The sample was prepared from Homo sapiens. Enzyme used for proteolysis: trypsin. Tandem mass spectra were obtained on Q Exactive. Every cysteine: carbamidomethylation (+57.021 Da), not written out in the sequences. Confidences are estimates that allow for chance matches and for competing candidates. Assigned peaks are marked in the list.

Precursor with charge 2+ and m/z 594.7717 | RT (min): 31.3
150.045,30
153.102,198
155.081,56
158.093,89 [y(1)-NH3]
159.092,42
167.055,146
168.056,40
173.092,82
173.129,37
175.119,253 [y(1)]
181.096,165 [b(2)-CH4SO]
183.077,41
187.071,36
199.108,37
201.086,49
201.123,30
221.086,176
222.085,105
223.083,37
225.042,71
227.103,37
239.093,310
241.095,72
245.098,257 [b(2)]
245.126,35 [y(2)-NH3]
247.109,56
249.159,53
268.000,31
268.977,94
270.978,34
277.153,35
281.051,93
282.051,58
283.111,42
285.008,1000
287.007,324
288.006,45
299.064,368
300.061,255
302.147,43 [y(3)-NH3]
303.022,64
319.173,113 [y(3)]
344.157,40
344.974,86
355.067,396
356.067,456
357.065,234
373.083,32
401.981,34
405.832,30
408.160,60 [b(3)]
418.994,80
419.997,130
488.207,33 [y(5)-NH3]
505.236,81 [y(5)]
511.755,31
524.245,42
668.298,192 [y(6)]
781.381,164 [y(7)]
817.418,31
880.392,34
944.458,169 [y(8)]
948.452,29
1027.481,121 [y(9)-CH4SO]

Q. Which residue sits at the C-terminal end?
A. It is arginine (R).

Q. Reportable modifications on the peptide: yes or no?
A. Yes. Reportable: oxidation on M2.

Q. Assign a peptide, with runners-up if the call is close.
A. PM[+15.9949]YIYGEGSR
Probability: 98%
Other candidates: n/a

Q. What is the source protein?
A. 3 beta-hydroxysteroid dehydrogenase/Delta 5-->4-isomerase type 1 (HSD3B1, P14060), residues 187 to 196.

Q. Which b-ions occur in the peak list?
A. b2 and b3.

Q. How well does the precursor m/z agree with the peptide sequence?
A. m/z (calc) = 594.7713; error = +0.6 ppm.

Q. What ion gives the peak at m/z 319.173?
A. It is y(3) at m/z 319.173: the last 3 residues (GSR), charge 1+.